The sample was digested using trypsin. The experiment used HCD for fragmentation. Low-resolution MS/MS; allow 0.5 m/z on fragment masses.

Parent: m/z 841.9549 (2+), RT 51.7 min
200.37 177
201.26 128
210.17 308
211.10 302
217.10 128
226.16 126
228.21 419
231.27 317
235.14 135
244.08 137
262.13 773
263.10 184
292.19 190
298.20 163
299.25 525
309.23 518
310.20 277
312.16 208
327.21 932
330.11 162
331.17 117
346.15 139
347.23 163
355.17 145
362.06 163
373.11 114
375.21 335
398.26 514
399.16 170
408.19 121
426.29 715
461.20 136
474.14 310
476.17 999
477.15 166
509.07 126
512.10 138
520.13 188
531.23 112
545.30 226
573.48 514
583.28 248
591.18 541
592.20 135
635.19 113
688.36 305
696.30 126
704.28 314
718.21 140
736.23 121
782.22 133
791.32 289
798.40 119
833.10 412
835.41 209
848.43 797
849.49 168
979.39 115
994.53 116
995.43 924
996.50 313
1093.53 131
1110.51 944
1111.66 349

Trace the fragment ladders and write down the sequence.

The neutral mass is 1681.895 Da for the 2+ precursor at m/z 841.9549.

For the y series, read from the C-terminus and start from water plus a proton (19.018):
y2 262.13: +243.11 = a gap that may be D + K/Q, or E + N, or G + W, or R + S (this step gives no order)
y3 375.21: +113.08 = L/I
y4 476.17: +100.96 = T
y5 591.18: +115.01 = D
y6 704.28: +113.10 = L/I
y7 791.32: +87.04 = S
y8 848.43: +57.11 = G
y9 995.43: +147.00 = F
y10 1110.51: +115.08 = D
Final y -> MH+: 572.39 = a gap, left open

The b ladder begins at 1.007 (a proton) and is read from the N-terminus:
b2 228.21: +227.20 = a gap that may be A + R, or K/Q + V, or L/I + N (this step gives no order)
b3 327.21: +99.00 = V
b4 426.29: +99.08 = V
b5 573.48: +147.19 = F
b6 688.36: +114.88 = D
b7 835.41: +147.05 = F
b9 979.39: +143.98 = a gap that may be G + S (this step gives no order)

Result: [gap 227.20]VVFDFGSLDTL[gap 243.11], incomplete where a mass is shown. L stands for leucine or isoleucine, which have the same mass.

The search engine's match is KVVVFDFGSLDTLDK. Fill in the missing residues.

227.20: KV, 227.163 by calculation
243.11: DK, 243.122 by calculation
The whole peptide comes to 1681.893 Da, against 1681.895 measured.

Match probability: 99%
Annotation:
- y2+, 262.13
- y3+, 375.21
- y4+, 476.17
- y5+, 591.18
- y6+, 704.28
- y7+, 791.32
- y8+, 848.43
- y9+, 995.43
- y10+, 1110.51
- b2+, 228.21
- b3+, 327.21
- b4+, 426.29
- b5+, 573.48
- b6+, 688.36
- b7+, 835.41
- b9+, 979.39
- y2-H2O+, 244.08
- b2-H2O+, 210.17
- b3-H2O+, 309.23
- b4-H2O+, 408.19
- a3+, 299.25
- a4+, 398.26
- a5+, 545.30
- prec-H2O++, 833.10
- y4+ iso1, 477.15
- y5+ iso1, 592.20
- y8+ iso1, 849.49
- y9+ iso1, 996.50
- y10+ iso1, 1111.66